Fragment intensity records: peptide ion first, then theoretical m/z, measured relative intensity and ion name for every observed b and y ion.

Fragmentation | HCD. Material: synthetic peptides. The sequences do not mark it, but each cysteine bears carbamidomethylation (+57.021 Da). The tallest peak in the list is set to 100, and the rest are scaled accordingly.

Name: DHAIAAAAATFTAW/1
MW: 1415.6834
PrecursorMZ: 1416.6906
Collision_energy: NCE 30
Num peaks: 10
205.097 8 y1
253.093 45 b2
324.130 100 b3
437.214 51 b4
508.251 61 b5
579.289 79 b6
650.326 82 b7
721.363 58 b8
792.400 34 b9
893.448 7 b10

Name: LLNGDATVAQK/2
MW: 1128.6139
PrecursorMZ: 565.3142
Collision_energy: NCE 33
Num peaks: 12
147.113 34 y1
227.175 35 b2
275.171 14 y2
346.208 56 y3
445.277 27 y4
546.325 22 y5
617.362 31 y6
732.389 8 y7
789.410 44 y8
903.453 100 y9
983.516 6 b10
1016.537 12 y10

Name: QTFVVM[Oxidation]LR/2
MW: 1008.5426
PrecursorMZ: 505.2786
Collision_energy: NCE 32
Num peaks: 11
175.119 11 y1
230.114 11 b2
267.657 3 y4^2
288.203 10 y2
317.191 3 y5^2
377.182 3 b3
435.238 35 y3
534.307 100 y4
633.375 53 y5
780.444 56 y6
881.491 9 y7

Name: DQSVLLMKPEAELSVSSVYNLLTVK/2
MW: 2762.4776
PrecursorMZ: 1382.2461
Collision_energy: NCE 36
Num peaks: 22
147.113 33 y1
244.093 100 b2
246.181 23 y2
331.125 71 b3
347.229 48 y3
430.193 77 b4
460.313 33 y4
543.277 88 b5
573.397 15 y5
656.361 44 b6
671.340 10 b12^2
687.440 23 y6
727.882 2 b13^2
771.398 8 b14^2
787.402 15 b7
850.503 21 y7
949.572 4 y8
1012.550 4 b9
1036.604 6 y9
1123.636 12 y10
1309.736 4 y12
1341.672 4 b12

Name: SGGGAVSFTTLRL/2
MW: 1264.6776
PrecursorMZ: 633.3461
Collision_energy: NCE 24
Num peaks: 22
145.061 4 b2
202.082 5 b3
259.104 12 b4
288.203 13 y2
330.141 72 b5
401.287 7 y3
429.209 52 b6
468.779 2 y8^2
502.335 13 y4
516.241 8 b7
561.319 3 y11^2
567.799 14 b12^2
589.830 2 y12^2
603.382 24 y5
663.310 3 b8
750.451 26 y6
764.357 2 b9
837.483 100 y7
936.551 38 y8
1007.588 6 y9
1064.610 3 y10
1121.631 2 y11

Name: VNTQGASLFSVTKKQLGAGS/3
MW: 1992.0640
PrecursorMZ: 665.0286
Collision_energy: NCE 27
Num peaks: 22
163.071 1 y2
214.119 37 b2
315.166 13 b3
404.214 2 y5
443.225 2 b4
445.259 1 y9^2
532.273 2 y6
538.309 2 y11^2
611.843 6 y12^2
660.367 4 y7
668.385 4 y13^2
711.901 13 y14^2
747.420 12 y15^2
775.930 100 y16^2
788.462 2 y8
839.960 35 y17^2
889.510 6 y9
890.484 91 y18^2
947.505 21 y19^2
988.579 2 y10
1075.611 5 y11
1222.679 3 y12

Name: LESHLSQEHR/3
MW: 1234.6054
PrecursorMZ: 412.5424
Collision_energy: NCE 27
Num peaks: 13
175.119 22 y1
243.134 25 b2
312.178 35 y2
328.659 7 y5^2
385.201 8 y6^2
441.220 13 y3
453.731 52 y7^2
467.225 13 b4
497.247 87 y8^2
561.768 100 y9^2
569.279 22 y4
656.311 72 y5
769.395 65 y6

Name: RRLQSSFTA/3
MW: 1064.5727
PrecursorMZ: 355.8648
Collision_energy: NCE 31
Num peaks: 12
157.108 3 b2^2
191.103 12 y2
213.650 2 b3^2
277.680 8 b4^2
321.196 15 b5^2
364.712 100 b6^2
426.294 4 b3
438.246 28 b7^2
488.770 3 b8^2
641.384 5 b5
728.416 9 b6
875.485 2 b7

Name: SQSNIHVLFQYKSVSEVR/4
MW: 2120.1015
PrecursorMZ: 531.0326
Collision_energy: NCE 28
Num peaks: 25
175.119 3 y1
216.098 21 b2
274.187 17 y2
334.162 2 b6^2
383.696 1 b7^2
402.732 3 y7^2
403.230 3 y3
484.264 3 y8^2
490.262 10 y4
513.772 2 b9^2
531.291 47 y13^3
548.293 3 y9^2
568.986 5 y14^3
589.330 6 y5
607.000 6 y15^3
621.828 12 y10^2
636.011 100 y16^3
676.362 31 y6
678.370 21 y11^2
678.697 3 y17^3
727.904 19 y12^2
796.433 17 y13^2
804.457 6 y7
852.975 2 y14^2
967.521 5 y8

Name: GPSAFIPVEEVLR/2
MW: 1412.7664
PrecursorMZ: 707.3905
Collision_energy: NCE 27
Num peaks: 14
155.081 3 b2
242.114 5 b3
313.151 6 b4
421.243 2 y7^2
460.219 11 b5
516.314 2 y4
573.303 18 b6
645.357 1 y5
744.425 2 y6
841.478 100 y7
954.562 19 y8
1101.630 15 y9
1172.667 4 y10
1259.699 4 y11